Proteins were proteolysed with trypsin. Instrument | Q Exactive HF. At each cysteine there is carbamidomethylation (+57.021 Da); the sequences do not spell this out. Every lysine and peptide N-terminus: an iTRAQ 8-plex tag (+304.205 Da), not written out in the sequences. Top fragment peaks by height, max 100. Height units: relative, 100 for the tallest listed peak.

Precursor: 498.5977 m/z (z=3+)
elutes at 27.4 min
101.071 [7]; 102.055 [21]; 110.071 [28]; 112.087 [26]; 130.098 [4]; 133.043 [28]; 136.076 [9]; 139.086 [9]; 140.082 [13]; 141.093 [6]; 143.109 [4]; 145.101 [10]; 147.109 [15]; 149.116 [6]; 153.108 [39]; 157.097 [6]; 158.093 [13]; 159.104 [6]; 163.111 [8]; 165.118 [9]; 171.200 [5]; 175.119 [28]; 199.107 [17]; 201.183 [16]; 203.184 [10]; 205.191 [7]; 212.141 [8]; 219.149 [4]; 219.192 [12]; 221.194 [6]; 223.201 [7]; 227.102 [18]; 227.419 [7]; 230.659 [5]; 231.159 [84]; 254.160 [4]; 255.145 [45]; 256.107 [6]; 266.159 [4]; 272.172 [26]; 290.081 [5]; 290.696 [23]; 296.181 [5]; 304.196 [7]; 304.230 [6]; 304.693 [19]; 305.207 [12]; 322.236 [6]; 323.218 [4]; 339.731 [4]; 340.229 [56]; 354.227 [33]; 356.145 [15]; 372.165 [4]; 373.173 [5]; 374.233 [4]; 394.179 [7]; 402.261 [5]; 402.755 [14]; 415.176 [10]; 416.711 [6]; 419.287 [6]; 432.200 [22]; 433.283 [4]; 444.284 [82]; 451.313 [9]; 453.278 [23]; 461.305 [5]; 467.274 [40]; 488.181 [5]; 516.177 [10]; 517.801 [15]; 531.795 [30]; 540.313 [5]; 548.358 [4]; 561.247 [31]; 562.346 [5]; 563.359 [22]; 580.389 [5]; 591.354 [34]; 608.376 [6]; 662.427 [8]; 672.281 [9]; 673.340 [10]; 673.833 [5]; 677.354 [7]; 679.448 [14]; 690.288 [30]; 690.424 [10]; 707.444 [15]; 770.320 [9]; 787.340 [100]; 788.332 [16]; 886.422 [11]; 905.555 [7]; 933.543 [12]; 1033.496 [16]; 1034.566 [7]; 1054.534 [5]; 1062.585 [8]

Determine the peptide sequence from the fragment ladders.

The precursor sits at m/z 498.5977 with charge 3+, so the neutral mass is 1492.771 Da.

The y series goes from the C-terminus, and its starting value is water plus a proton (19.018):
y1 175.119: +156.101 = R
y2 272.172: +97.053 = P
y3 432.200: +160.028 = C(+57.02)
y4 561.247: +129.047 = E
y5 690.288: +129.041 = E
y6 787.340: +97.052 = P
y7 886.422: +99.082 = V
y8 1033.496: +147.074 = F
Remainder from the last y ion to MH+: 460.28 = R with the terminal +304.21

b-ion ladder, read starting at the N-terminus, from a single proton (1.007):
b1 461.305: +460.298 = R with the terminal +304.21
b2 608.376: +147.071 = F
b3 707.444: +99.068 = V
b5 933.543: +226.099 = possibly E + P (order not shown)
b6 1062.585: +129.042 = E
Spacing between the final b ion and MH+ minus water: 413.18 = a stretch of undetermined residues

The spectrum matches RFVPEECPR, whose calculated mass is 1492.776 Da.

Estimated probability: 0.99
Ions assigned: y1 = 175.119, y2 = 272.172, y3 = 432.200, y4 = 561.247, y5 = 690.288, y6 = 787.340, y6++ = 394.179, y7 = 886.422, y8 = 1033.496, b1 = 461.305, b1++ = 231.159, b2 = 608.376, b2++ = 304.693, b3 = 707.444, b3++ = 354.227, b4++ = 402.755, b5 = 933.543, b5++ = 467.274, b6 = 1062.585, b6++ = 531.795, y1-NH3 = 158.093, y2-H2O = 254.160, y2-NH3 = 255.145, y3-NH3 = 415.176, y5-H2O = 672.281, y6-NH3 = 770.320, b2-NH3 = 591.354, b2-NH3++ = 296.181, b3-NH3 = 690.424, a2 = 580.389, a3 = 679.448, internal-PE-CO = 199.107, internal-PE = 227.102, internal-EC = 290.081, internal-PEE = 356.145, internal-PEEC = 516.177, imm E = 102.055, imm R-NH3 = 112.087, imm C(cam) = 133.043